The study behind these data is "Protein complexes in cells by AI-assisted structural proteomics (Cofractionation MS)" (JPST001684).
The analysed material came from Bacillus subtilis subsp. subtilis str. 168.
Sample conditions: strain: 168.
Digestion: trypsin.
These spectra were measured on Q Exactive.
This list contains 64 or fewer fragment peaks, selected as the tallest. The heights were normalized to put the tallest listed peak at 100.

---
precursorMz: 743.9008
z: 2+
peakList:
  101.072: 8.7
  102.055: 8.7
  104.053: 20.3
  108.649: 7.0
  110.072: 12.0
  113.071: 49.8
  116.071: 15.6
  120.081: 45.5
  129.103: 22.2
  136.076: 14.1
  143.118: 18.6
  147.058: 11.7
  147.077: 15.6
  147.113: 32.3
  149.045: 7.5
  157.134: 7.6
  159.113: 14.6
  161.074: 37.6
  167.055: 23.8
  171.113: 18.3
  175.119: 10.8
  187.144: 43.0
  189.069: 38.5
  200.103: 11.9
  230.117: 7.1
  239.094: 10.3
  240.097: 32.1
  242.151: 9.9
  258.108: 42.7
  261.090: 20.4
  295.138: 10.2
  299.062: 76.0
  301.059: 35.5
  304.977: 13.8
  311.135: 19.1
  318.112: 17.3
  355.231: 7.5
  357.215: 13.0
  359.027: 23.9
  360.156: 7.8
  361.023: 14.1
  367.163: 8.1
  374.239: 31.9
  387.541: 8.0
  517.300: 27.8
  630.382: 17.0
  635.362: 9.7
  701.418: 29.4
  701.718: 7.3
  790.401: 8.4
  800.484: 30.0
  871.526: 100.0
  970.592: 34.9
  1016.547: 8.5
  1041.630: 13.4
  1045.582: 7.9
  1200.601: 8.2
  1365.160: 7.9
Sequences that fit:
* GMEQAVAVAIE[+14.0157]NLK | high
PTMs: methylation on E11; Elemental formula: C64H111N17O21S; Error: +0.6 ppm; Backbone bonds with an ion: 11 of 13; Observed mass: 1485.787 Da; Residues the ladder does not order: G1-M2, N12-L13
Matched peaks:
m/z 147.113: y(1)
m/z 374.239: y(3)
m/z 517.300: y(4)
m/z 630.382: y(5)
m/z 701.418: y(6)
m/z 800.484: y(7)
m/z 871.526: y(8)
m/z 970.592: y(9)
m/z 1041.630: y(10)
m/z 189.069: b(2)
m/z 318.112: b(3)
m/z 129.103: y(1)-H2O
m/z 357.215: y(3)-NH3
m/z 161.074: a(2)
m/z 242.151: int AVA
m/z 355.231: int AVAI
m/z 101.072: imm. Q
m/z 102.055: imm. E
m/z 104.053: imm. M